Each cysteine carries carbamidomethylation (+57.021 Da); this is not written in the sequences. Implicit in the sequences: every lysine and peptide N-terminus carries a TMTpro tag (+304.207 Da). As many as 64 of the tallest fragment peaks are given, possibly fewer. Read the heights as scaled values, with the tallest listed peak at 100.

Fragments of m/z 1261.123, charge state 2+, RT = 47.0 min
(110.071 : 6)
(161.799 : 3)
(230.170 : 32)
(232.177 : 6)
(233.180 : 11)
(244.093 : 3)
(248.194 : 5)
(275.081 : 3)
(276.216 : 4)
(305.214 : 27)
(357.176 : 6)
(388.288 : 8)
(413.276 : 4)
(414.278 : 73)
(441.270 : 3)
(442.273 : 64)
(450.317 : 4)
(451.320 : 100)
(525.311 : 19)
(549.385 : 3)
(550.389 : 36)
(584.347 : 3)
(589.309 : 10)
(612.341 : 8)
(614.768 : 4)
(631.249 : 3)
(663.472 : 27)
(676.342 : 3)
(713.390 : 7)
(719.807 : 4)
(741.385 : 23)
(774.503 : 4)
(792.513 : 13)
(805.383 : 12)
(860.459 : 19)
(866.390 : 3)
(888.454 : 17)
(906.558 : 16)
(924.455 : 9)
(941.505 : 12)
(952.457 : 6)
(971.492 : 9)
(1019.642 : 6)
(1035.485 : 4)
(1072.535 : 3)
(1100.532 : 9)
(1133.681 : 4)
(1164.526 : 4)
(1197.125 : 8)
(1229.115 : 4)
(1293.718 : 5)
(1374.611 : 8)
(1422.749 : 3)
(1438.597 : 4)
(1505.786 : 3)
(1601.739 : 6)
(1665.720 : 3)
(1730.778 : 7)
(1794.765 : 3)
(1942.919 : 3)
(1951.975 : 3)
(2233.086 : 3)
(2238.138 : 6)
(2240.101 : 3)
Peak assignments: 110.07 immonium H | 244.09 int. NE | 275.08 int. CN | 305.21 intact tag | 357.18 int. LNE | 414.28 a1 | 442.27 b1 | 451.32 y1 | 525.31 b2-64 | 550.39 y2 | 589.31 b2 | 612.34 b3-64 | 614.77 b7^2+ | 663.47 y3 | 676.34 b3 | 741.39 b4-64 | 774.50 y4-18 | 792.51 y4 | 805.38 b4 | 888.45 b5-64 | 906.56 y5 | 924.46 a5 | 952.46 b5 | 1019.64 y6 | 1035.49 b6-64 | 1133.68 y7 | 1164.53 b7-64 | 1293.72 y8 | 1422.75 y9 | 1438.60 b9-64 | 1505.79 y10-64 | 1794.77 b12-64
Sequence: HM[Oxidation]SEFM[Oxidation]ECNLNELVK
Reliability: 99%
Also possible: none close
Modified residues: oxidation on M2 and oxidation on M6
Elemental formula: C95[13C]14H175N23[15N]4O34S3
Explained intensity: 72%
Bond coverage: 14 of 14
Protein: Proteasome subunit alpha type-1 (PSMA1, P25786)
Protein positions: 175-189

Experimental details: Sampled organism(s): Homo sapiens. Experimental condition: strain: PC3; fraction: 8. Enzyme: trypsin. Setup: Q Exactive, HCD.